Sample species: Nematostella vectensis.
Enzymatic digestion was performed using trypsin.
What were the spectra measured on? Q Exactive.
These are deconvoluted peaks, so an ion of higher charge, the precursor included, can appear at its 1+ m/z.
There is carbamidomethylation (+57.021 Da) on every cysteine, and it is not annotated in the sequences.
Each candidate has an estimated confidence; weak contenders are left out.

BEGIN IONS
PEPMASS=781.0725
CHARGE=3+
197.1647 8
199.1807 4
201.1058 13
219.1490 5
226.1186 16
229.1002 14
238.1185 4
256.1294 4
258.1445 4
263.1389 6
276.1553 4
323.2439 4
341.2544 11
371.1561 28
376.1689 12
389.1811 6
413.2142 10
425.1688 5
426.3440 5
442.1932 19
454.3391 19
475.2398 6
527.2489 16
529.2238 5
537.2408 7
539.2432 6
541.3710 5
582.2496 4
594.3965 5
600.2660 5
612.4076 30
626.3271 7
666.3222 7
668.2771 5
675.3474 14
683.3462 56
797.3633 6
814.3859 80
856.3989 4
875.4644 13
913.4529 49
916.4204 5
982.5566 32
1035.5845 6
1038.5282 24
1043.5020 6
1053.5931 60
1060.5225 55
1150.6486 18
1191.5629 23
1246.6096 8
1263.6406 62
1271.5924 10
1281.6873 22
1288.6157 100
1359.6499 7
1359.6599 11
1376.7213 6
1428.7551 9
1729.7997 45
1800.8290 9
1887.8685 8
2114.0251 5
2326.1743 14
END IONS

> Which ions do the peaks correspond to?
276.1553,y(2)
413.2142,y(3)
626.3271,y(5)
683.3462,y(6)
814.3859,y(7)
913.4529,y(8)
1060.5225,y(9)
1191.5629,y(10)
1288.6157,y(11)
1359.6499,y(12)
1729.7997,y(16)
1800.8290,y(17)
1887.8685,y(18)
2114.0251,y(20)
341.2544,b(3)
454.3391,b(4)
541.3710,b(5)
612.4076,b(6)
982.5566,b(10)
1053.5931,b(11)
1150.6486,b(12)
1281.6873,b(13)
1428.7551,b(14)
258.1445,y(2)-H2O
666.3222,y(6)-NH3
797.3633,y(7)-NH3
1043.5020,y(9)-NH3
1271.5924,y(11)-NH3
856.3989,y(16)-H2O++
323.2439,b(3)-H2O
594.3965,b(6)-H2O
1035.5845,b(11)-H2O
426.3440,a(4)
201.1058,int(PM-CO)
229.1002,int(PM)
238.1185,int(SAP-H2O)
256.1294,int(SAP)
371.1561,int(PSAD)
376.1689,int(PMF)
442.1932,int(PSADA)
475.2398,int(PMFV)
539.2432,int(PSADAP)

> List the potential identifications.
KVIISAPSADAPMFVMGVNHEK (0.99)

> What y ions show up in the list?
y2, y3, y5, y6, y7, y8, y9, y10, y11, y12, y16, y17, y18 and y20.